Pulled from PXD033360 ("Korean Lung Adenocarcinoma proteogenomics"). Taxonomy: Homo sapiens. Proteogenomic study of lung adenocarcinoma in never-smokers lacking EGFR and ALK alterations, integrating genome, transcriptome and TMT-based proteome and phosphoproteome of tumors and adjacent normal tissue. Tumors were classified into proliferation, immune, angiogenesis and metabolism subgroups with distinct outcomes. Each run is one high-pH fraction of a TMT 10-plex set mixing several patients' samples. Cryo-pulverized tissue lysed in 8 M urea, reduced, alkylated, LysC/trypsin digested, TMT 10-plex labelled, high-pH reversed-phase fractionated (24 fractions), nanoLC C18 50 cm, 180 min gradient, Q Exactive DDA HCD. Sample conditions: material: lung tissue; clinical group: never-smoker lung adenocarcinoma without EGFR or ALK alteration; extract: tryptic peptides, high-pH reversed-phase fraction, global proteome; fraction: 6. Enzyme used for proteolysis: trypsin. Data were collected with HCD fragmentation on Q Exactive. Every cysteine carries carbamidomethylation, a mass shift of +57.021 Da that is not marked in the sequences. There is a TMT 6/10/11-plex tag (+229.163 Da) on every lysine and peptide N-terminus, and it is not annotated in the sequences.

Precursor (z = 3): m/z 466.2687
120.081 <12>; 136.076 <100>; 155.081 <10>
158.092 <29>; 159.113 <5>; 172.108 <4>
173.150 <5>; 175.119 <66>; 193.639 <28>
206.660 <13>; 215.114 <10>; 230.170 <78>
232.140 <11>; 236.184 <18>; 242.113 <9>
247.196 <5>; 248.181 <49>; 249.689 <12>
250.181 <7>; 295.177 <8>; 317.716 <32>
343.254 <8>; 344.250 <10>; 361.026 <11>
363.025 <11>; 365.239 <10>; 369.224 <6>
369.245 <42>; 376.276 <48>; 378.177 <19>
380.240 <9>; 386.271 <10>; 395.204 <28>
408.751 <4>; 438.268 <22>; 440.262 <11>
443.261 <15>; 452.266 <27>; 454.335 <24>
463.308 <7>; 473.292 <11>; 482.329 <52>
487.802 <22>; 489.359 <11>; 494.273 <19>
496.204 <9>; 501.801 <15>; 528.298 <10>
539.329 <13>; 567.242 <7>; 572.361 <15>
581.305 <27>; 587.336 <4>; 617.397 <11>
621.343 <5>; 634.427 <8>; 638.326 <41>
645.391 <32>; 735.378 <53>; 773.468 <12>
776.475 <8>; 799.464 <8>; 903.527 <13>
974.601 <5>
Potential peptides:
- RLYPGSVYGR, probability 99%
Modified residues: only the fixed ones
Elemental formula: C61[13C]4H102N17[15N]O16
Calculated monoisotopic mass: 1395.7826 Da
Precursor error: +1.2 ppm
Backbone bonds with an ion: 9 of 9
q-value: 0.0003
Protein match: Structural maintenance of chromosomes protein 1A (SMC1A, Q14683)
Neutral mass: 1395.784 Da
Assigned peaks: 136.076 [imm Y], 155.081 [internal-PG], 158.092 [y1-NH3], 175.119 [y1], 193.639 [b1++], 215.114 [y2-NH3], 230.170 [whole tag], 232.140 [y2], 242.113 [internal-PGS], 250.181 [b2++], 378.177 [y3-NH3], 380.240 [b4++], 386.271 [b1], 395.204 [y3], 408.751 [b5++], 443.261 [b6-H2O++], 452.266 [b6++], 482.329 [b2-NH3], 494.273 [y4], 501.801 [b7++], 581.305 [y5], 634.427 [a3], 638.326 [y6], 645.391 [b3-NH3], 735.378 [y7], 799.464 [b5-NH3], 903.527 [b6]